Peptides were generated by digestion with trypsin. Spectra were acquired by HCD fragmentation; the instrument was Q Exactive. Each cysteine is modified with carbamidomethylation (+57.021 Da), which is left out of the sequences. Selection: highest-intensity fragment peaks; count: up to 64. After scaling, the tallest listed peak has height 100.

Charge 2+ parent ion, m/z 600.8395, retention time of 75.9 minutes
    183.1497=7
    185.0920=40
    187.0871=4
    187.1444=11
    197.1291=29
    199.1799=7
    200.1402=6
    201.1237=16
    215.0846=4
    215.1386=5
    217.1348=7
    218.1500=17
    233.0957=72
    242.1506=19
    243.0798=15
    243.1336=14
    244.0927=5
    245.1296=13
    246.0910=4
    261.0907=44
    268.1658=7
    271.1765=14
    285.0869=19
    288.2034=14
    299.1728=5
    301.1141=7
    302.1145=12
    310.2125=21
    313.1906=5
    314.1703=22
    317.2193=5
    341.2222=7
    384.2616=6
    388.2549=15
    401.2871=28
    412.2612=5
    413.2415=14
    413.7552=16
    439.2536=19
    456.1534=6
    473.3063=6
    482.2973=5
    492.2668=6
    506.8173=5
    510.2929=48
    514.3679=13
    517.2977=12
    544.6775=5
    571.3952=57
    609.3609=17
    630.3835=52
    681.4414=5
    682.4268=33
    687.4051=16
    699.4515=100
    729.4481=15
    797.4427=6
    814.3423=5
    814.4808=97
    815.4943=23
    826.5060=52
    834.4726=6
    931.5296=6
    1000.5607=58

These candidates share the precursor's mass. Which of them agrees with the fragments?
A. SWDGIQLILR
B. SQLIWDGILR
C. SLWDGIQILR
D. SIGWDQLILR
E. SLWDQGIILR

The answer is E. Matched b and y fragment ions: 3 for A, 2 for B, 6 for C, 5 for D and 8 for E.

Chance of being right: 99%
Fragment assignments:
201.1237: b2
271.1765: y2-NH3
288.2034: y2
299.1728: int QGI
301.1141: int DQG
384.2616: y3-NH3
401.2871: y3
492.2668: y8-NH3²⁺
514.3679: y4
571.3952: y5
682.4268: y6-NH3
699.4515: y6
814.4808: y7
1000.5607: y8